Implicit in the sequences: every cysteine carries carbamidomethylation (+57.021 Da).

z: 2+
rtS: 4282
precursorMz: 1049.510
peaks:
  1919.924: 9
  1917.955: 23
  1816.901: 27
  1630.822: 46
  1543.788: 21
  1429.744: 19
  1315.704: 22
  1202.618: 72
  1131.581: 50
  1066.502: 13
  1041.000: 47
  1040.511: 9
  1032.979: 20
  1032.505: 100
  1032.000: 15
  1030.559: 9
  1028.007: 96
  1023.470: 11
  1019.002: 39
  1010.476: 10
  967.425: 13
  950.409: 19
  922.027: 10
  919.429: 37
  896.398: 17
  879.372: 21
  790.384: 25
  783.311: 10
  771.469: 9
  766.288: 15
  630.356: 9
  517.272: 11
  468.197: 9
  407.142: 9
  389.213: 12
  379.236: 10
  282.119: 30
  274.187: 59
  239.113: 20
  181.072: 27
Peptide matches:
#1 (+43.01)-HTWSNNLAVLECLQDVR - near certain
PTMs: carbamylation on the N-terminus
Elemental formula: C89H140N28O29S
Intensity explained: 73%
Bond coverage: 15 of 16
From protein: Golgi apparatus protein 1 (GLG1, Q92896)
Position in protein: 129-145
Assignments: 1032.505 y8 | 1202.618 y10 | 274.187 y2 | 1131.581 y9 | 1041.000 parent-NH3++ | 1630.822 y14 | 919.429 y7 | 282.119 b2 | 181.072 b1 | 1816.901 y15 | 790.384 y6 | 1917.955 y16 | 1315.704 y11 | 879.372 b7-NH3 | 1543.788 y13 | 950.409 b8-NH3 | 1429.744 y12 | 896.398 b7 | 766.288 b6-NH3 | 1066.502 b9 | 389.213 y3 | 517.272 y4 | 783.311 b6 | 1040.511 parent-H2O++ | 468.197 b3 | 630.356 y5

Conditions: Biological source: Homo sapiens. Proteins were proteolysed with trypsin. Fragmentation used: HCD.